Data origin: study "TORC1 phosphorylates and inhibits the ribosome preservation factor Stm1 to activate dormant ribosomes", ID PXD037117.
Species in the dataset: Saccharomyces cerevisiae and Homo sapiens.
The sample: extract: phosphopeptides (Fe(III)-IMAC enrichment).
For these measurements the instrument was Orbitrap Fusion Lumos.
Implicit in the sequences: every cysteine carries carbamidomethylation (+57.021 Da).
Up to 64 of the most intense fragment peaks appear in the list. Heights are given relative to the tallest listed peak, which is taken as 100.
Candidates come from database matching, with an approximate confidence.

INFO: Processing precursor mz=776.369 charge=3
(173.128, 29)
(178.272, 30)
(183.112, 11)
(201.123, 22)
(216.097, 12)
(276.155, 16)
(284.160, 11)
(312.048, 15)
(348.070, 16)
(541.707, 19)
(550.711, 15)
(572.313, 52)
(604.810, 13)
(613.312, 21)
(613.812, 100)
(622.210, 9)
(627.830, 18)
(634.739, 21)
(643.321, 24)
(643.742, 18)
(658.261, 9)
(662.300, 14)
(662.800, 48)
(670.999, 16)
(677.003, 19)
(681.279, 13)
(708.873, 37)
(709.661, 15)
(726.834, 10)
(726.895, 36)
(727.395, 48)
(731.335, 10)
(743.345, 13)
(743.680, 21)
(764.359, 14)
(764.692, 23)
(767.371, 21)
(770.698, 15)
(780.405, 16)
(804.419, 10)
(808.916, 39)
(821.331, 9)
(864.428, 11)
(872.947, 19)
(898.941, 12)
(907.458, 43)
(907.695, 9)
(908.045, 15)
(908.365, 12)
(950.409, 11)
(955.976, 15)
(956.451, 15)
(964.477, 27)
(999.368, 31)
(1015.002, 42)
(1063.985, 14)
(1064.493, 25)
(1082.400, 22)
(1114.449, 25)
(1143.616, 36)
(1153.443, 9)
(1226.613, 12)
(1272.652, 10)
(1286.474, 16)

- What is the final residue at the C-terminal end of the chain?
  It is lysine (K).

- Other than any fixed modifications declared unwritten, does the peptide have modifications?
  Yes, this peptide has phosphorylation on S5.

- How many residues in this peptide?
  The peptide has 21 residues.

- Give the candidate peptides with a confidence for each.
  VTTNS(ph)QGSSLEPNKLNMAVEK
Posterior probability: 0.95

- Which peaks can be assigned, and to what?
  276.155 -> y2, 804.419 -> y7, 1143.616 -> y10, 572.313 -> y10²⁺, 1272.652 -> y11, 780.405 -> y14²⁺, 808.916 -> y15²⁺, 872.947 -> y16²⁺, 956.451 -> y17²⁺, 1063.985 -> y19²⁺, 709.661 -> y19³⁺, 743.345 -> y20³⁺, 201.123 -> b2, 627.830 -> y11-H2O²⁺, 864.428 -> y16-NH3²⁺, 907.458 -> y17-H3PO4²⁺, 964.477 -> y18-H3PO4²⁺, 1015.002 -> y19-H3PO4²⁺, 183.112 -> b2-H2O, 284.160 -> b3-H2O, 173.128 -> a2, 770.698 -> prec-NH3³⁺, 743.680 -> y20³⁺ 13C, 1064.493 -> y19²⁺ 13C